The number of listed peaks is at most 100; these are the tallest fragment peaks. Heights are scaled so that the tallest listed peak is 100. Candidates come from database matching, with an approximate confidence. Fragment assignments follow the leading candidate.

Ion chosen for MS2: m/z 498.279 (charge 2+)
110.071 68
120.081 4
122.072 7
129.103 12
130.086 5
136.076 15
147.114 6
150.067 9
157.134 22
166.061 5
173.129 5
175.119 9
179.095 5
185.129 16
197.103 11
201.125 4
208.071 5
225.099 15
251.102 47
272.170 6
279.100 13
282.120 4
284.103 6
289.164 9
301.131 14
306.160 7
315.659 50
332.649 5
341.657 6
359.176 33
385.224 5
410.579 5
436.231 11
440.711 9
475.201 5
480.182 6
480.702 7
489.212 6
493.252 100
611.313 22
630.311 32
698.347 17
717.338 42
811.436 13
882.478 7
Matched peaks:
imm H: 110.071
y1-H2O: 129.103
y1-NH3: 130.086
y1: 147.114
a2: 157.134
b2: 185.129
y5^2: 306.160
y3: 385.224
y5: 611.313
y6: 698.347
y7: 811.436
y8: 882.478
Top candidate: LALSPEHTK (0.99)
Mods: none; Elemental formula: C44H74N12O14; Monoisotopic mass: 994.5447 Da; Matched intensity: 28%; Source protein: Neutrophil cytosol factor 2 (Ncf2, O70145); Organism: Mus musculus; Precursor neutral mass: 994.543 Da; Residues the ladder does not order: P5-E6, H7-T8
Probable second peptide in the scan: DYSHGFGGR (2+, m/z 498.22): y1 175.119, b2 279.100, y3 289.164, y4 436.231, y5 493.252, y6 630.311

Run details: The sample was sourced from Mus musculus. Protease used: trypsin. The instrument in this experiment was Orbitrap Exploris 480; ions were fragmented by HCD.